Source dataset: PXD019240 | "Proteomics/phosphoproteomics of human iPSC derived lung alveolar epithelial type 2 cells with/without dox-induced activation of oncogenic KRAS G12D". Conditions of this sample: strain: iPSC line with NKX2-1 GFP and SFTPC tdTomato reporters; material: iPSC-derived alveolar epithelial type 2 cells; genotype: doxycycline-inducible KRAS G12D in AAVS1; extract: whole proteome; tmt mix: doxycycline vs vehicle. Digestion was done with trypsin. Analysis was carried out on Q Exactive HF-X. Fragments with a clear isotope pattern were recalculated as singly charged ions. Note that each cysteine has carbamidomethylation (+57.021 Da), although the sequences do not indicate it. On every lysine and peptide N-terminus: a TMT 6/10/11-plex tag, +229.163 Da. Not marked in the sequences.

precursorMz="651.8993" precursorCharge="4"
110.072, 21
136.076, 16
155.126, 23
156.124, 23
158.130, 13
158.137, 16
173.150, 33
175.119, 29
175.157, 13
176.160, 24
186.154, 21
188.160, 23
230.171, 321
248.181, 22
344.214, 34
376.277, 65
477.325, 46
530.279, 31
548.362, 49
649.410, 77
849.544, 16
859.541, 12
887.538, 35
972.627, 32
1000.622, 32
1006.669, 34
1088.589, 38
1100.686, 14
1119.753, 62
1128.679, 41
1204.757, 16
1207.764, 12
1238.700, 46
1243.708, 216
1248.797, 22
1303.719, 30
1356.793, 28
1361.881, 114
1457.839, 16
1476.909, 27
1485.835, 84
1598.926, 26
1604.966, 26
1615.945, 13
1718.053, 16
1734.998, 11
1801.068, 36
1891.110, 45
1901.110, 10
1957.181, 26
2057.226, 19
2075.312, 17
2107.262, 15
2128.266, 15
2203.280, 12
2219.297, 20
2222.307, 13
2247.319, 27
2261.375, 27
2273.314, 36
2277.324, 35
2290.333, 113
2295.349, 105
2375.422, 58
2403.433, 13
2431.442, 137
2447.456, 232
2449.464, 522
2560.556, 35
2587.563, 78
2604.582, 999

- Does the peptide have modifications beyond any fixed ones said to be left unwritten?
  Nope.

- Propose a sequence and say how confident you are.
  NGEKLQDLELKTATK (prob. 0.99)

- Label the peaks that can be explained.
  whole tag = 230.171, b1 = 344.214, y1 = 376.277, y2 = 477.325, b3 = 530.279, y3 = 548.362, y4 = 649.410, a4 = 859.541, b4 = 887.538, a5 = 972.627, b5 = 1000.622, y5 = 1006.669, a6 = 1100.686, y6 = 1119.753, b6 = 1128.679, b7 = 1243.708, y7 = 1248.797, b8 = 1356.793, y8 = 1361.881, a9 = 1457.839, y9 = 1476.909, b9 = 1485.835, b10 = 1598.926, y10 = 1604.966, y11 = 1718.053, b12 = 2057.226, y12 = 2075.312, b13 = 2128.266, y14 = 2261.375, precursor = 2604.582

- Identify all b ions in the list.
  b1, b3, b4, b5, b6, b7, b8, b9, b10, b12 and b13.

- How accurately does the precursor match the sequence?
  The error is +0.4 ppm, given a calculated m/z of 651.8990.